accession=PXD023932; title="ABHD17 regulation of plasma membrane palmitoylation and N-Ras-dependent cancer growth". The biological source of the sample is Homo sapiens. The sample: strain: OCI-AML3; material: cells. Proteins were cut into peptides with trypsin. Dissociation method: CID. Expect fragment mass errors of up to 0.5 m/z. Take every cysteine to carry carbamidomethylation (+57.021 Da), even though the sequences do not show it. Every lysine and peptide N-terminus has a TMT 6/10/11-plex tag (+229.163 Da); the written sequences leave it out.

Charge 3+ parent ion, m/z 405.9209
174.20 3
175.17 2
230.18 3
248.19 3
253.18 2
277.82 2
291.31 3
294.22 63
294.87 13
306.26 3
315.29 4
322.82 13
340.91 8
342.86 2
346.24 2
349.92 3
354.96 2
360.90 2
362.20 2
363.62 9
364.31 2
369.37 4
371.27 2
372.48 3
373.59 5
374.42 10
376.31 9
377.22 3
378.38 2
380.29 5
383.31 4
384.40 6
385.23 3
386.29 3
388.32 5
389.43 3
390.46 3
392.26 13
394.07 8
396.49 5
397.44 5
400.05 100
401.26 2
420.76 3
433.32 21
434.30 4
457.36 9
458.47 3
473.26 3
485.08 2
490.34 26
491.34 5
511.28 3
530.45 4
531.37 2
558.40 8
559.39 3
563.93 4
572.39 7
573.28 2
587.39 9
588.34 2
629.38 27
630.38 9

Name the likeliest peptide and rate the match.
ALSQPGGK, 0.99

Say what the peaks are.
294.22 = y4++, 363.62 = b5++, 376.31 = y1, 377.22 = y1 M+1, 386.29 = a2, 392.26 = b6++, 400.05 = parent-H2O+++, 433.32 = y2, 434.30 = y2 M+1, 490.34 = y3, 491.34 = y3 M+1, 587.39 = y4, 588.34 = y4 M+1, 629.38 = b4, 630.38 = b4 M+1

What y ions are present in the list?
y1, y2, y3 and y4.

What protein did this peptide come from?
Dual specificity protein phosphatase 26 (DUSP26, Q9BV47), residues 140 to 147.

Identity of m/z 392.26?
Ion: b6++. m/z: 392.26. Corresponds to the first 6 residues (ALSQPG), charge 2+.